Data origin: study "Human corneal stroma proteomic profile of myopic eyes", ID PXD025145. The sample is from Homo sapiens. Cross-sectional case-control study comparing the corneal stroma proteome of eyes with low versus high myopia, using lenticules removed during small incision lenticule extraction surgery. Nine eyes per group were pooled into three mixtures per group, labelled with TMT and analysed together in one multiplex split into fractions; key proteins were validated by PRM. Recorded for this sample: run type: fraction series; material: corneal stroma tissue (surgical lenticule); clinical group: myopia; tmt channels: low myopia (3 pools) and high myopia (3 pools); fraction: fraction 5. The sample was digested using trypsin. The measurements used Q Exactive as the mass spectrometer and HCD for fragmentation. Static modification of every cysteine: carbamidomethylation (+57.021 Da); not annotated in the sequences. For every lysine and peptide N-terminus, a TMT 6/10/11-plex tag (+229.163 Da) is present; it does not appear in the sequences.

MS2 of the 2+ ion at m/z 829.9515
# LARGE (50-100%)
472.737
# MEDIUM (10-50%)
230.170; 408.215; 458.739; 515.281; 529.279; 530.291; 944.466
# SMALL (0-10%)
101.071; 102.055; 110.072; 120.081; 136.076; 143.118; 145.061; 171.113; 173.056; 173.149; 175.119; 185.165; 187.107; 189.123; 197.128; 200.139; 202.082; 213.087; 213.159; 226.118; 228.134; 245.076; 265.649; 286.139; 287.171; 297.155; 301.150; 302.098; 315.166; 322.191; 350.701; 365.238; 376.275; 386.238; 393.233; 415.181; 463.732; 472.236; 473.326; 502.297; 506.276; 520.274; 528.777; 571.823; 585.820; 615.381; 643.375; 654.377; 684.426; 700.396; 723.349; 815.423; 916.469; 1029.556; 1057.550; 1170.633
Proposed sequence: YHIGDEILVSGGIG [0.99]
Chemical formula: C72[13C]4H120N17[15N]O23
Error: +0.4 ppm
Cleavages seen: 9 of 13
Protein: Transforming growth factor-beta-induced protein ig-h3 (TGFBI, Q15582)
Observed mass: 1657.888 Da
Annotation: {"Imm-E": 102.055, "Imm-H": 110.072, "Imm-Y": 136.076, "y2-H2O": 171.113, "y2": 189.123, "int SGG": 202.082, "y3-H2O": 228.134, "tag ion": 230.170, "int IGD": 286.139, "int VSGG": 301.150, "int GDE": 302.098, "int SGGI": 315.166, "a1": 365.238, "b1": 393.233, "int IGDE": 415.181, "a2": 502.297, "b7-H2O²⁺": 520.274, "b7²⁺": 529.279, "b2": 530.291, "b8²⁺": 585.820, "a3": 615.381, "b3": 643.375, "b4": 700.396, "b5": 815.423, "a6": 916.469, "b6": 944.466, "a7": 1029.556, "b7": 1057.550, "b8": 1170.633}